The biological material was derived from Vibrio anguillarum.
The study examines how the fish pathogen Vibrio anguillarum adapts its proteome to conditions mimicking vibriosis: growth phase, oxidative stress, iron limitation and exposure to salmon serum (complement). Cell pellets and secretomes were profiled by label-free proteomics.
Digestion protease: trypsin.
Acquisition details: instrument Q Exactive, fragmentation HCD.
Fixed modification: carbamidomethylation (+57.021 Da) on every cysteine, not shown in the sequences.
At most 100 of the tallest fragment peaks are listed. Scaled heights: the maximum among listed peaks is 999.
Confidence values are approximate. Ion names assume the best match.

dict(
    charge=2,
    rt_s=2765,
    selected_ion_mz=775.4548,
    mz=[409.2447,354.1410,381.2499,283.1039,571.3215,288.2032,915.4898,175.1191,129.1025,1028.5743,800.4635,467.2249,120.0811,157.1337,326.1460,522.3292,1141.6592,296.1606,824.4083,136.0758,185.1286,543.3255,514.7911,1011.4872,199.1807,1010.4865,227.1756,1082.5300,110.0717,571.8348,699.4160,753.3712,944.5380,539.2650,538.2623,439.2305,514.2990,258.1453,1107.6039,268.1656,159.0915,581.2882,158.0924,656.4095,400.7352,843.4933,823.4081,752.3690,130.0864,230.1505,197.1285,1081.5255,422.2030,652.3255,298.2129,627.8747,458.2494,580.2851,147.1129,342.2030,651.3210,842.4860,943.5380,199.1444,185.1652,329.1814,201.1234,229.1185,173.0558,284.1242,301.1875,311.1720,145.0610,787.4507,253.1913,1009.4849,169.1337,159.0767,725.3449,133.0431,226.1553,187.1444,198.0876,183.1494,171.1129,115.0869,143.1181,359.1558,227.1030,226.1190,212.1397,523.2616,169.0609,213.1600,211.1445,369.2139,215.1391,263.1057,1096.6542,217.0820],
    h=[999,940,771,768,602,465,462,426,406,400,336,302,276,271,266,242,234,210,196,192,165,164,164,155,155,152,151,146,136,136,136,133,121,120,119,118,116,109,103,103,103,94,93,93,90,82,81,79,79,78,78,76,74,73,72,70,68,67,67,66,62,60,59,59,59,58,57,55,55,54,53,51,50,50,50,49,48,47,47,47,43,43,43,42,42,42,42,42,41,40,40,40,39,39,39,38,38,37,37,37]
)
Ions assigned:
175.1191: y1 +R
288.2032: y2 +I
514.2990: y4 +PE
571.3215: y5 +G
699.4160: y6 +K
800.4635: y7 +T
400.7352: y7^2
915.4898: y8 +D
458.2494: y8^2
1028.5743: y9 +L
514.7911: y9^2
1141.6592: y10 +L
627.8747: y11^2 +I
296.1606: b3 +(-17.03)-QLA
409.2447: b4 +I
522.3292: b5 +L
158.0924: y1-17
197.1285: a2
268.1656: a3
381.2499: a4
284.1242: internal GPE
298.2129: internal LAI
342.2030: internal LLD
Suggested sequence: (-17.03)-QLAILLDTKGPEIR
How sure: confident, 99%
Mods: cyclisation to pyroglutamate on the N-terminus
Formula: C70H120N18O21
Calculated monoisotopic mass: 1548.8875 Da
Precursor mass error: +4.8 ppm
Intensity explained: 42%
Bonds covered: 10 of 13
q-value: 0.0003
Taxon: Vibrio anguillarum
Residues whose order the peaks leave open: Q1-A3, P11-E12
Probable second peptide in the scan: LASGLYTWLPTGLR [z=2] - b2 185.1286, b4 329.1814, y5 543.3255, y6 656.4095, y7 842.4860, y8 943.5380